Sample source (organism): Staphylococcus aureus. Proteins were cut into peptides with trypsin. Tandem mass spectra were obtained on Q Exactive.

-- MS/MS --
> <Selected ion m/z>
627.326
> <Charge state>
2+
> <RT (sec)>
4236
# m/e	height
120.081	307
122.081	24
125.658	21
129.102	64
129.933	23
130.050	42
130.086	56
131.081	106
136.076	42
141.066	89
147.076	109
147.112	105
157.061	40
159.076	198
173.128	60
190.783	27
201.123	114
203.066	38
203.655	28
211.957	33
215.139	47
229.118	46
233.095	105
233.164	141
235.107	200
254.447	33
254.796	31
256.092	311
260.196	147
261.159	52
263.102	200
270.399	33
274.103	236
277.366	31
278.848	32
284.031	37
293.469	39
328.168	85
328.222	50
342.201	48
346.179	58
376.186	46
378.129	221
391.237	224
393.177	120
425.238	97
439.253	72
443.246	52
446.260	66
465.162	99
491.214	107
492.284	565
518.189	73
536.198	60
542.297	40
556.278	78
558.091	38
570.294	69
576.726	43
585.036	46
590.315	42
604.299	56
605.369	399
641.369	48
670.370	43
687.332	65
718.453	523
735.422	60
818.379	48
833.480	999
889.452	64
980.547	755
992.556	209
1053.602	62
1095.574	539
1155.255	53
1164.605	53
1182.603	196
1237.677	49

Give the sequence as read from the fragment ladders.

The 2+ precursor at m/z 627.326 corresponds to a neutral mass of 1252.637 Da.

Reading the y ions from the C-terminus, with water plus a proton (19.018) as the start:
y1 147.112: +128.094 = K
y2 260.196: +113.084 = L/I
y3 391.237: +131.041 = M
y4 492.284: +101.047 = T
y5 605.369: +113.085 = L/I
y6 718.453: +113.084 = L/I
y7 833.480: +115.027 = D
y8 980.547: +147.067 = F
y9 1095.574: +115.027 = D
y10 1182.603: +87.029 = S
Last y -> MH+ (whole peptide): 71.04 = A

b-ion ladder, read starting at the N-terminus, from a single proton (1.007):
b2 159.076: +158.069 = perhaps A + S, or G + T (order unknown)
b3 274.103: +115.027 = D
b5 536.198: +262.095 = perhaps D + F, or M + M (order unknown)

The peptide comes out as ASDFDLITMIK, calculated mass 1252.637 Da. The steps do not tell L from I, so the letters chosen there are not shown by the ladders.

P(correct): 99%
Peaks accounted for:
147.112,y1
260.196,y2
391.237,y3
492.284,y4
605.369,y5
718.453,y6
833.480,y7
980.547,y8
1095.574,y9
1182.603,y10
159.076,b2
274.103,b3
536.198,b5
129.102,y1-H2O
130.086,y1-NH3
1164.605,y10-H2O
141.066,b2-H2O
256.092,b3-H2O
518.189,b5-H2O
131.081,a2
201.123,internal-DL-CO
203.066,internal-SD
215.139,internal-IT
229.118,internal-DL
233.095,internal-TM
235.107,internal-DF-CO
263.102,internal-DF
328.168,internal-ITM-H2O
328.222,internal-LIT
342.201,internal-DLI
346.179,internal-ITM
376.186,internal-FDL
378.129,internal-DFD
443.246,internal-DLIT
465.162,internal-SDFD
491.214,internal-DFDL
120.081,imm(F)